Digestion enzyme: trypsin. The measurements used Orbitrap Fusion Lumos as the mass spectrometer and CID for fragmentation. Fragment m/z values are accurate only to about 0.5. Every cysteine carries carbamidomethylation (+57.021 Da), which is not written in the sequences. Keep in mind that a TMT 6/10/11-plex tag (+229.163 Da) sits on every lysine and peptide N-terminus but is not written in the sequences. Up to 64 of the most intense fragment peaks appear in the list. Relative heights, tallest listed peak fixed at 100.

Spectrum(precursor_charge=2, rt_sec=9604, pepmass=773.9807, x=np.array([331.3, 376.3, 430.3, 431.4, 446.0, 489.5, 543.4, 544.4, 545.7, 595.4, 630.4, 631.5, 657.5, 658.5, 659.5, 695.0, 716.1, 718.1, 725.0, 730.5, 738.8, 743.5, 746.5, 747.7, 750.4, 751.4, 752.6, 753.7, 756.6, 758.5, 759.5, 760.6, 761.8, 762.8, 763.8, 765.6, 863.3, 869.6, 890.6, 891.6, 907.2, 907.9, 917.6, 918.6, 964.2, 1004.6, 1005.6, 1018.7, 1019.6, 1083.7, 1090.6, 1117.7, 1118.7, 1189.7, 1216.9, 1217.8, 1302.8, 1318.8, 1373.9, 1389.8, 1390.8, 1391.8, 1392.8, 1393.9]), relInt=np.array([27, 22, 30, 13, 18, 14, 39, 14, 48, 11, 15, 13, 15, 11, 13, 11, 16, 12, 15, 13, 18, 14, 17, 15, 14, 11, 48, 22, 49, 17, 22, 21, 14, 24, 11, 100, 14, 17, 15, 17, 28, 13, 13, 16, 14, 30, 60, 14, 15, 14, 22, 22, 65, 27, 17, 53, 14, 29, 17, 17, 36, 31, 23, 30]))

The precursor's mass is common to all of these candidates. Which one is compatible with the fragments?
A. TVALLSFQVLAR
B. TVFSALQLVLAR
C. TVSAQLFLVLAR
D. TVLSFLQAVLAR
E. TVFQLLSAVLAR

D - TVLSFLQAVLAR.

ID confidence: 0.98
Fragment annotation: y6 at 657.5; y8 at 917.6; y9 at 1004.6; y10 at 1117.7; y11 at 1216.9; b1 at 331.3; b2 at 430.3; b3 at 543.4; b4 at 630.4; b6 at 890.6; b7 at 1018.7; b5-H2O at 759.5; b3 isotope at 544.4